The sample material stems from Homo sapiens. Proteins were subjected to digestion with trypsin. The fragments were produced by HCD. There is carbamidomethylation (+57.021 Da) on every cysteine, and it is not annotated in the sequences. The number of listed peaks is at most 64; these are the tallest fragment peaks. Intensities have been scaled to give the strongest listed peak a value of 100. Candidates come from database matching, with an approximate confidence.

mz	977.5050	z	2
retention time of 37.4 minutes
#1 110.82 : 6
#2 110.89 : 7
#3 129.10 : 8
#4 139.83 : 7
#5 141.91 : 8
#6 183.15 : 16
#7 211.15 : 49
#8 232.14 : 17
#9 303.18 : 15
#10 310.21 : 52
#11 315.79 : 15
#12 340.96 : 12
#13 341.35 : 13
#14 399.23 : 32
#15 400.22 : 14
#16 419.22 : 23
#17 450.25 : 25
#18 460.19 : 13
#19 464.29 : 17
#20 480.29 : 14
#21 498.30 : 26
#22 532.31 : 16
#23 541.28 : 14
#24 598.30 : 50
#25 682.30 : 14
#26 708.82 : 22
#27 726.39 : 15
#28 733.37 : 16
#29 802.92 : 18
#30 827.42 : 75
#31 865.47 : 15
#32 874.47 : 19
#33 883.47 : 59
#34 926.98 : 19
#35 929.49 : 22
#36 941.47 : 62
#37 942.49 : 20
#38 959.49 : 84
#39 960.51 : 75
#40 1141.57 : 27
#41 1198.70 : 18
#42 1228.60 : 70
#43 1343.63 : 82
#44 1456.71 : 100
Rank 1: TSPLVLDSNTVTQGHTAGR
Confidence: 0.99
Lower-ranked matches: nothing close
Calculated monoisotopic mass: 1952.9916 Da
Share of listed intensity explained: 57%
Source protein: Transmembrane protein 131 (TMEM131, Q92545)
Organism: Homo sapiens
Residues whose order the peaks leave open: P3-L4, N9-V11, T12-Q13, H15-T16, G18-R19
Explained peaks: y14 = 1456.71, y13 = 1343.63, y8 = 827.42, y12 = 1228.60, y17²⁺ = 883.47, internal-PLV = 310.21, y6 = 598.30, internal-PL = 211.15, b4 = 399.23, y11 = 1141.57, b5 = 498.30, y17-H2O²⁺ = 874.47, y18²⁺ = 926.98, y2 = 232.14, internal-PL-CO = 183.15, y3 = 303.18, y5 = 541.28, b5-H2O = 480.29